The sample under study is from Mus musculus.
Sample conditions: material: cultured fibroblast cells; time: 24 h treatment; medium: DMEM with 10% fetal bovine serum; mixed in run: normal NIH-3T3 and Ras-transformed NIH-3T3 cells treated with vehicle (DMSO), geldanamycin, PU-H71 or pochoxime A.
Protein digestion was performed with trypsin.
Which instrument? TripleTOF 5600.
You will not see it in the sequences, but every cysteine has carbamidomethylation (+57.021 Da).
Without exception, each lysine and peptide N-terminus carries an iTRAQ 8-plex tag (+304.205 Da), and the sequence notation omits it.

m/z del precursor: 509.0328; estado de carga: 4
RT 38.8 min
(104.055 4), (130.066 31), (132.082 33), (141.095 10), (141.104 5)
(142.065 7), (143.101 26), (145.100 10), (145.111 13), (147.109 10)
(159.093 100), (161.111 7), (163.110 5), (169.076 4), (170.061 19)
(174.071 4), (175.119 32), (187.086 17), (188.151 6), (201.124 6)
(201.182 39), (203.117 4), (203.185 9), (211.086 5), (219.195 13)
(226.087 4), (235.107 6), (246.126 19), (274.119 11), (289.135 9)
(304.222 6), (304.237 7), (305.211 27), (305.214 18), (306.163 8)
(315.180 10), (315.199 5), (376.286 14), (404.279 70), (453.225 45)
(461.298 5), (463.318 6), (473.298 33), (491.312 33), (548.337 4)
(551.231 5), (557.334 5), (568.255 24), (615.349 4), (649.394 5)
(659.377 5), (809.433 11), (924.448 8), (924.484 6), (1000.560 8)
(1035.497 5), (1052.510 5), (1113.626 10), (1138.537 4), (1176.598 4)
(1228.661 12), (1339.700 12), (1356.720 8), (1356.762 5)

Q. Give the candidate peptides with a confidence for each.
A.
#1 VSWQDLKDFMR	almost certain, 99%

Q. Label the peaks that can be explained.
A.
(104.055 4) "immonium M", (130.066 31) "none", (132.082 33) "none", (141.095 10) "none", (141.104 5) "none"
(142.065 7) "none", (143.101 26) "none", (145.100 10) "none", (145.111 13) "none", (147.109 10) "none"
(159.093 100) "immonium W", (161.111 7) "none", (163.110 5) "none", (169.076 4) "none", (170.061 19) "none"
(174.071 4) "none", (175.119 32) "y1", (187.086 17) "none", (188.151 6) "none", (201.124 6) "none"
(201.182 39) "none", (203.117 4) "none", (203.185 9) "none", (211.086 5) "none", (219.195 13) "none"
(226.087 4) "none", (235.107 6) "none", (246.126 19) "none", (274.119 11) "internal-SW", (289.135 9) "y2-NH3"
(304.222 6) "none", (304.237 7) "none", (305.211 27) "tag ion", (305.214 18) "none", (306.163 8) "y2"
(315.180 10) "none", (315.199 5) "none", (376.286 14) "a1", (404.279 70) "b1", (453.225 45) "y3"
(461.298 5) "none", (463.318 6) "a2", (473.298 33) "b2-H2O", (491.312 33) "b2", (548.337 4) "internal-KD"
(551.231 5) "y4-NH3", (557.334 5) "none", (568.255 24) "y4", (615.349 4) "none", (649.394 5) "a3"
(659.377 5) "b3-H2O", (809.433 11) "none", (924.448 8) "none", (924.484 6) "none", (1000.560 8) "y5"
(1035.497 5) "none", (1052.510 5) "none", (1113.626 10) "y6", (1138.537 4) "none", (1176.598 4) "none"
(1228.661 12) "y7", (1339.700 12) "y8-NH3", (1356.720 8) "y8", (1356.762 5) "none"

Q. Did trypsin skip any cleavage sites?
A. Yes, 1: after K7.

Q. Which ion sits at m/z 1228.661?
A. The peak at m/z 1228.661 belongs to y7, i.e. the last 7 residues (DLKDFMR), charge 1+.

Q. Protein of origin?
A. Serine/arginine-rich splicing factor 5 (Srsf5, O35326), residues 119 to 129.